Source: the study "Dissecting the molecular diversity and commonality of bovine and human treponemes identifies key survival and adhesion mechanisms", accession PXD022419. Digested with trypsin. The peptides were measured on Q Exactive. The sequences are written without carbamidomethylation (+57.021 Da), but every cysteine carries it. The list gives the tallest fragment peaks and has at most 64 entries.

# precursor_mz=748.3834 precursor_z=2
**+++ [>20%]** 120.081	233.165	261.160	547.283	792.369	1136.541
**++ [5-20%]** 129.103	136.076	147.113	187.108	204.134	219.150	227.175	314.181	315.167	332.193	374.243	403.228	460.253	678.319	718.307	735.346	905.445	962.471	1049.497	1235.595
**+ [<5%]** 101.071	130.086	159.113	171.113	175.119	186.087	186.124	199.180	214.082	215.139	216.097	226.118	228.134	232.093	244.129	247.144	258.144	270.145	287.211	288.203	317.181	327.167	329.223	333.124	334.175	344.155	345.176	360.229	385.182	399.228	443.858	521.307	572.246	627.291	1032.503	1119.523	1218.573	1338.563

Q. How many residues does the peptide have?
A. Residue count: 16.

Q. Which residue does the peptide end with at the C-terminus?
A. Residue: lysine (K).

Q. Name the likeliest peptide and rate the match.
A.
* LFVSSGLGGMSGAQGK 99%

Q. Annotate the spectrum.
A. 233.165 is a2 | 261.160 is b2 | 120.081 is Imm-F | 792.369 is y9 | 1136.541 is y13 | 547.283 is y6 | 460.253 is y5 | 129.103 is y1-H2O | 332.193 is y3 | 962.471 is y11 | 315.167 is y3-NH3 | 735.346 is y8 | 1049.497 is y12 | 204.134 is y2 | 1235.595 is y14 | 187.108 is y2-NH3 | 219.150 is FV-CO internal | 314.181 is y3-H2O | 905.445 is y10 | 678.319 is y7 | 403.228 is y4 | 147.113 is y1 | 214.082 is SSG-H2O internal | 247.144 is FV internal | 130.086 is y1-NH3 | 232.093 is SSG internal | 344.155 is SGAQ internal | 360.229 is b3 | 345.176 is SSGL internal | 334.175 is FVS internal | 216.097 is SGA internal | 1119.523 is y13-NH3 | 101.071 is Imm-Q | 186.124 is y2-H2O | 333.124 is GGMS internal | 1218.573 is y14-NH3 | 171.113 is GL internal | 228.134 is GLG internal | 186.087 is QG internal | 258.144 is SGL internal